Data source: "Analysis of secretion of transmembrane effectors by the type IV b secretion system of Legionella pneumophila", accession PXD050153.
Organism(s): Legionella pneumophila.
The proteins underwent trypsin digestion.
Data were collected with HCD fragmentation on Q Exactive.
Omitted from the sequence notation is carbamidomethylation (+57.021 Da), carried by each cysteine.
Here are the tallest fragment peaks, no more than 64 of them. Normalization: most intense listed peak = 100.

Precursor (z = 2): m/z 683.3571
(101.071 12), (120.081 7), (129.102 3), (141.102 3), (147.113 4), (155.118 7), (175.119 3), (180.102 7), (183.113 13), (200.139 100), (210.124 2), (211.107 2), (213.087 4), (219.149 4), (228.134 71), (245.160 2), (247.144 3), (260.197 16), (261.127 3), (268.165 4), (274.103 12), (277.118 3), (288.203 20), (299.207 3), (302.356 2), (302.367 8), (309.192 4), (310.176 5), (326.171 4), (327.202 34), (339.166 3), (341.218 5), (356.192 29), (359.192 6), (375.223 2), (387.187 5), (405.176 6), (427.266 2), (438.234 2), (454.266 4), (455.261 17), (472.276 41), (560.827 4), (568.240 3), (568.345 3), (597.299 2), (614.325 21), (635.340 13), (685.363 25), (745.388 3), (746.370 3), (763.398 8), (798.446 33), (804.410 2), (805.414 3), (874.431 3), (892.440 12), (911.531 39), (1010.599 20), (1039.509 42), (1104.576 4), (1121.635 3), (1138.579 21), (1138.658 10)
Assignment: NLVFEQYPDLK
P(correct): 99%
Formula: C64H96N14O19
Calculated monoisotopic mass: 1364.6976 Da
Bond coverage: 9 of 10
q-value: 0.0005
Measured neutral mass: 1364.700 Da
Termini: one end was not made by the enzyme
Order not fixed by the main ion series: N1-L2
Explained peaks:
(101.071 12) Imm-Q, (120.081 7) Imm-F, (129.102 3) y1-H2O, (141.102 3) ?, (147.113 4) y1, (155.118 7) ?, (175.119 3) ?, (180.102 7) ?, (183.113 13) ?, (200.139 100) a2, (210.124 2) b2-H2O, (211.107 2) b2-NH3, (213.087 4) internal PD, (219.149 4) internal VF-CO, (228.134 71) b2, (245.160 2) ?, (247.144 3) internal VF, (260.197 16) y2, (261.127 3) ?, (268.165 4) ?, (274.103 12) ?, (277.118 3) internal FE, (288.203 20) ?, (299.207 3) a3, (302.356 2) ?, (302.367 8) ?, (309.192 4) b3-H2O, (310.176 5) b3-NH3, (326.171 4) internal PDL, (327.202 34) b3, (339.166 3) ?, (341.218 5) ?, (356.192 29) ?, (359.192 6) ?, (375.223 2) y3, (387.187 5) ?, (405.176 6) internal FEQ, (427.266 2) ?, (438.234 2) ?, (454.266 4) y4-H2O, (455.261 17) ?, (472.276 41) y4, (560.827 4) ?, (568.240 3) internal FEQY, (568.345 3) ?, (597.299 2) ?, (614.325 21) ?, (635.340 13) y5, (685.363 25) ?, (745.388 3) y6-H2O, (746.370 3) y6-NH3, (763.398 8) y6, (798.446 33) ?, (804.410 2) ?, (805.414 3) ?, (874.431 3) y7-H2O, (892.440 12) y7, (911.531 39) ?, (1010.599 20) ?, (1039.509 42) y8, (1104.576 4) ?, (1121.635 3) ?, (1138.579 21) y9, (1138.658 10) ?